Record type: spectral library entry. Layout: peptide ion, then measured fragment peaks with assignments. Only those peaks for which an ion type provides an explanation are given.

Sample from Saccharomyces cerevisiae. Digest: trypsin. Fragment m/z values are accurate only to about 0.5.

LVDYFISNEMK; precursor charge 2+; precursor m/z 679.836
1147.5  14% = y9 isotope
1146.5  23% = y9
869.5  34% = y7 isotope
868.5  75% = y7
850.5  8% = y7-H2O
722.4  25% = y6 isotope
721.4  100% = y6
703.4  16% = y6-H2O
638.4  11% = b5
610.4  38% = a5
608.3  93% = y5
521.3  14% = y4
507.3  9% = y8-H2O++
473.2  12% = b4-H2O
463.3  12% = a4
328.2  55% = b3
278.2  10% = y2
Chance of being right: 0.99

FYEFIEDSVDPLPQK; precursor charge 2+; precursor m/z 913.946
1127.6  60% = y10
998.5  11% = y9
905.0  11% = p-H2O++
883.5  14% = y8
829.4  35% = b6
796.5  13% = y7
700.4  22% = b5
697.4  30% = y6
587.3  48% = b4
582.4  70% = y5
440.2  55% = b3
373.3  13% = y3 isotope
372.3  100% = y3
311.2  69% = b2
283.2  63% = a2
Chance of being right: 0.99

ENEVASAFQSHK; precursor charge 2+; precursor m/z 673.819
975.5  8% = y9 isotope
974.5  26% = y9
876.4  12% = y8 isotope
875.5  100% = y8
858.5  15% = y8-NH3
857.5  5% = y8-H2O
848.5  6% = b8
805.4  6% = y7 isotope
804.4  84% = y7
718.4  5% = y6 isotope
717.4  35% = y6
700.4  5% = y6-NH3
683.3  6% = b7-H2O
664.8  40% = p-H2O++
647.4  9% = y5 isotope
646.4  73% = y5
630.3  6% = b6
613.3  6% = b6-NH3
609.3  14% = y11++
552.3  12% = y10++
543.3  25% = b5
525.3  13% = b5-H2O
515.3  11% = a5
500.3  5% = y4 isotope
499.3  17% = y4
481.3  7% = y4-H2O
472.2  23% = b4
444.2  5% = a4
438.3  9% = y8++
373.2  90% = b3
371.2  11% = y3
355.2  46% = b3-H2O
353.2  7% = y3-H2O
345.2  5% = a3
244.1  20% = b2
226.1  10% = b2-H2O
216.1  16% = a2
Chance of being right: 0.99

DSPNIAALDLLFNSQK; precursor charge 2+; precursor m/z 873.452
1220.7  6% = y11 isotope
1219.7  10% = y11
1149.7  13% = y10 isotope
1148.7  25% = y10
1077.6  11% = y9
1010.6  9% = b10
965.6  16% = y8 isotope
964.5  27% = y8
898.5  5% = b9 isotope
897.5  7% = b9
864.5  17% = p-H2O++
849.5  12% = y7
816.0  7% = y15++
783.4  8% = b8 isotope
782.4  38% = b8
772.5  100% = y14++
764.5  5% = b8-H2O
737.4  17% = y6 isotope
736.4  42% = y6
669.4  51% = b7
651.4  13% = b7-H2O
641.4  13% = a7
624.4  24% = y5 isotope
623.4  69% = y5
599.3  26% = b6 isotope
598.3  86% = b6
581.3  18% = b6-NH3
580.4  8% = b6-H2O
527.3  70% = b5
511.3  6% = b5-NH3 isotope
510.3  15% = b5-NH3
509.3  9% = b5-H2O
499.3  51% = a5
477.3  9% = y4 isotope
476.3  23% = y4
458.3  5% = y4-H2O
414.2  74% = b4
396.3  21% = b4-H2O
386.2  5% = a4
282.1  5% = b3-H2O
Chance of being right: 0.99

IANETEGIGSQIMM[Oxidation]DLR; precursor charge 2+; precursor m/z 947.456
1236.6  38% = y11
1067.5  57% = y9 isotope
1066.5  87% = y9
1009.5  25% = y8
938.5  13% = p-H2O++
855.4  12% = y15++
829.5  15% = b8 isotope
828.4  76% = b8
811.4  46% = b8-NH3
810.4  44% = b8-H2O
798.4  14% = y14++
715.4  66% = b7
697.4  21% = b7-H2O
682.4  18% = y5 isotope
681.3  100% = y5
659.3  18% = b6 isotope
658.3  56% = b6
640.3  43% = b6-H2O
590.3  22% = y10++
551.3  12% = y4 isotope
550.3  69% = y4
533.2  15% = y4-NH3
529.3  32% = b5
512.3  27% = b5-NH3
511.3  24% = b5-H2O
505.3  13% = y8++
429.3  16% = b4 isotope
428.3  39% = b4
403.3  22% = y3
400.3  32% = a4
299.2  15% = b3
288.2  25% = y2
Chance of being right: 0.95